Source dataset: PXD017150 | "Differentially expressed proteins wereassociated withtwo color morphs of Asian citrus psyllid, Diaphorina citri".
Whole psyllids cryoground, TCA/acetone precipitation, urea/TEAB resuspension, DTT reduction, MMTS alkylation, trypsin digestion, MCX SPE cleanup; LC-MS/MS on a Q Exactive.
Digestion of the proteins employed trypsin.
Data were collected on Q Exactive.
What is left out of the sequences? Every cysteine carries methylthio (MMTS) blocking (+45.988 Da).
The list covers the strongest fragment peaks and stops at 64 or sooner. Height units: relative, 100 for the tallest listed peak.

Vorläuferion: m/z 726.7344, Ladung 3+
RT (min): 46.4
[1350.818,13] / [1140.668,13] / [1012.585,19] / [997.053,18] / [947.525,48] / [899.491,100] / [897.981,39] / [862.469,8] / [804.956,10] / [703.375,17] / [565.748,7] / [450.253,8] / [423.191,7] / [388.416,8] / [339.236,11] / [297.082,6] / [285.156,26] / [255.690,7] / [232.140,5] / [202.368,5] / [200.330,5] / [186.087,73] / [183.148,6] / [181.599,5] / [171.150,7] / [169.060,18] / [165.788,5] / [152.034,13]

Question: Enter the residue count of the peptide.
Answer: A total of 22 residues.

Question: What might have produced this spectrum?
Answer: GQVVADSGNPIKIPVGAETLGR
ID confidence: high, 99%

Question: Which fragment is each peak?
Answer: b2-NH3 = 169.060, b2 = 186.087, y2 = 232.140, b3 = 285.156, int(PIK) = 339.236, y9++ = 450.253, y7 = 703.375, y16++ = 804.956, y17++ = 862.469, y18++ = 897.981, y9 = 899.491, y19++ = 947.525, y20++ = 997.053, y10 = 1012.585, y11 = 1140.668, y13 = 1350.818

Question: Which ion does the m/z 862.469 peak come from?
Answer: The peak at m/z 862.469 belongs to y17++, i.e. the last 17 residues (DSGNPIKIPVGAETLGR), charge 2+.

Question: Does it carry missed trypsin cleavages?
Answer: After K12; 1 in total.